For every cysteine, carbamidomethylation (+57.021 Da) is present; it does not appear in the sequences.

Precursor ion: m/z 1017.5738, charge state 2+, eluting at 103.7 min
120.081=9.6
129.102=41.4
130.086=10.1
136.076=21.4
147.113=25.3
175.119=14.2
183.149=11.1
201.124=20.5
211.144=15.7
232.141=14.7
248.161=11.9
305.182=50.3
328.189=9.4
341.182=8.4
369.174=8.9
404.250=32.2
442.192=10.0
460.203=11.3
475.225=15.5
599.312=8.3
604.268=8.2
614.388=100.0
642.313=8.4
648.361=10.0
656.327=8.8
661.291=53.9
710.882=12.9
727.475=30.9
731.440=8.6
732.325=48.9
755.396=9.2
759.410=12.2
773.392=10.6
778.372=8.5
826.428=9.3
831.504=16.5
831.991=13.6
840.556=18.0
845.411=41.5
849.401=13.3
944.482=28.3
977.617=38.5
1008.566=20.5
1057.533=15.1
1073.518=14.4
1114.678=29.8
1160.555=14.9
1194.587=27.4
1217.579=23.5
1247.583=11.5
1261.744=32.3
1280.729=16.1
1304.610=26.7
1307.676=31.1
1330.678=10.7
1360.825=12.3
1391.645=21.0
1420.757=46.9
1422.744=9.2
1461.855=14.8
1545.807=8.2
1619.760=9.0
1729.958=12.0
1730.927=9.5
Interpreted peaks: imm(F) 120.081; y1-H2O 129.102; y1-NH3 130.086; y1 147.113; internal LP-CO 183.149; b2 201.124; internal LP 211.144; y2 248.161; y3 305.182; y4 404.250; b5-H2O 442.192; b5 460.203; y6 614.388; b7-H2O 656.327; b13^2 710.882; y7 727.475; y13^2 731.440; b8-H2O 755.396; b14^2 759.410; y8 840.556; y9 977.617; parent-H2O^2 1008.566; b10 1057.533; y10 1114.678; b11 1194.587; y11 1261.744; b12 1307.676; y12 1360.825; b13 1420.757; y13 1461.855; b16 1729.958
Candidate: LSGDSLTVFHHILPLVGTK
Est. probability: 99%
Other possibilities: n/a
Modifications: none; Monoisotopic mass: 2033.1310 Da; Precursor error: +1.0 ppm; Share of listed intensity explained: 57%; Cleavages seen: 15 of 18; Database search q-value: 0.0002

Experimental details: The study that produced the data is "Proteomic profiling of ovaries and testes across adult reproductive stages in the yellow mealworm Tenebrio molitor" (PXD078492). The sample comes from Tenebrio molitor. Sample conditions: material: ovary; time: 1 days post-eclosion. Protease: trypsin. Setup: Q Exactive HF, HCD.